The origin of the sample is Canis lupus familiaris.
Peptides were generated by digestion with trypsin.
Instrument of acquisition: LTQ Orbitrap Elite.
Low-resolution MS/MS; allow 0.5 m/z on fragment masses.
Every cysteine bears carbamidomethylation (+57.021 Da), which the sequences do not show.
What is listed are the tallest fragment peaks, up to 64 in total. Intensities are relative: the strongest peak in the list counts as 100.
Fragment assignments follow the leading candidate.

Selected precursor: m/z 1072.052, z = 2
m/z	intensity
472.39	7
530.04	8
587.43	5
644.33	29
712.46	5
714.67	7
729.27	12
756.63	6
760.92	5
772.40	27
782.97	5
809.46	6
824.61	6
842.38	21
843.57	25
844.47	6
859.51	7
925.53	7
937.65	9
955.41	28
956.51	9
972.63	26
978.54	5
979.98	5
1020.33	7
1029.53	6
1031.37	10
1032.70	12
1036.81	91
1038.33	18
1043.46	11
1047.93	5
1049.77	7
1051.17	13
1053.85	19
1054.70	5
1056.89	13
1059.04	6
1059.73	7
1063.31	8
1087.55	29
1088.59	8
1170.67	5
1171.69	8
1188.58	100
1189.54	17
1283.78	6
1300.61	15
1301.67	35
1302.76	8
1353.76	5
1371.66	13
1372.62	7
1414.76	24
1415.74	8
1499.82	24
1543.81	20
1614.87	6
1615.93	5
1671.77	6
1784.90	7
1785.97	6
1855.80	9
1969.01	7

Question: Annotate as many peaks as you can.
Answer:
- 472.39: y(4)
- 587.43: y(5)
- 644.33: y(6)
- 772.40: y(7)
- 843.57: y(8)
- 972.63: y(9)
- 1087.55: y(10)
- 1188.58: y(11)
- 1301.67: y(12)
- 1414.76: y(13)
- 1543.81: y(14)
- 1614.87: y(15)
- 979.98: y(18)++
- 729.27: b(7)
- 842.38: b(8)
- 1300.61: b(12)
- 1371.66: b(13)
- 1499.82: b(14)
- 1671.77: b(16)
- 1784.90: b(17)
- 1855.80: b(18)
- 1969.01: b(19)
- 1170.67: y(11)-H2O
- 1353.76: b(13)-H2O
- 955.41: b(9) or y(9)-NH3
- 1063.31: p-H2O++
- 844.47: y(8) isotope
- 1088.59: y(10) isotope
- 1189.54: y(11) isotope
- 1302.76: y(12) isotope
- 1372.62: b(13) isotope
- 1415.74: y(13) isotope
- 1615.93: y(15) isotope
- 1785.97: b(17) isotope

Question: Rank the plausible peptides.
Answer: IAQSEAELITDEAQGDLALR
Certainty: very strong, 99%
Next best: none in contention

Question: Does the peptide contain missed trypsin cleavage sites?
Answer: Missed cleavages: none.

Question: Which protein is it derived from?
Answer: Unconventional myosin-VI (MYO6, A0A8C0MV85), residues 1016 to 1035.

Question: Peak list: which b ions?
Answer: b7, b8, b12, b13, b14, b16, b17, b18 and b19.